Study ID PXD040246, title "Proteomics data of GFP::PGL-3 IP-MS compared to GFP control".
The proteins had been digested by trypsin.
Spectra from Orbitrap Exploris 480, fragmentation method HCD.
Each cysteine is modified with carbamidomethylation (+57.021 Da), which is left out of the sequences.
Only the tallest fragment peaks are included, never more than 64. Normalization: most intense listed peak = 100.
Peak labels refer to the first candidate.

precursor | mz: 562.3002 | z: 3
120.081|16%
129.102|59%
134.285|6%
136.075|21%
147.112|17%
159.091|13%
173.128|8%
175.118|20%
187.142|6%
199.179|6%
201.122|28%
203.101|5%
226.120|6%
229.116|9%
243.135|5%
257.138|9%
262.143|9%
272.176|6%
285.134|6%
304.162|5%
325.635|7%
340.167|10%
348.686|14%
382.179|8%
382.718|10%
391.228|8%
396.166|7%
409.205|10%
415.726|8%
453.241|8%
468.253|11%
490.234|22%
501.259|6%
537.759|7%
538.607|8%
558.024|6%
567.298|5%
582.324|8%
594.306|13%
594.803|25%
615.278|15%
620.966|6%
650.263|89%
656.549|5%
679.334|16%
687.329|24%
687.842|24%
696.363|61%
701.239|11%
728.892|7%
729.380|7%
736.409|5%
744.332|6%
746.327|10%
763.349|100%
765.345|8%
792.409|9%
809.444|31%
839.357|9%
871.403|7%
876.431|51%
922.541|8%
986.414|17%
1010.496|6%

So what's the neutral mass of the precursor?
1683.879 Da, from (m/z − 1.00728) × 3.

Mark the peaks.
| m/z | ion |
|---|---|
| 175.118 | y1 |
| 490.234 | y4 |
| 650.263 | y5 |
| 325.635 | y5²⁺ |
| 763.349 | y6 |
| 382.179 | y6²⁺ |
| 876.431 | y7 |
| 728.892 | y12²⁺ |
| 229.116 | b2 |
| 582.324 | b5 |
| 696.363 | b6 |
| 348.686 | b6²⁺ |
| 809.444 | b7 |
| 922.541 | b8 |
| 746.327 | y6-NH3 |
| 679.334 | b6-NH3 |
| 201.122 | a2 |
| 226.120 | int. PQ |
| 453.241 | int. PQNI |
| 468.253 | int. KPQN |

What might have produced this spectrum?
1. DLKPQNILLCNNSR	high

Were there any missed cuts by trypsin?
There are none.

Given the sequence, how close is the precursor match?
Taking 562.2982 as the calculated m/z, the error equals +3.6 ppm.

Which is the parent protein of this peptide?
Serine/threonine-protein kinase unc-51 (unc-51, Q23023), residues 134 to 147.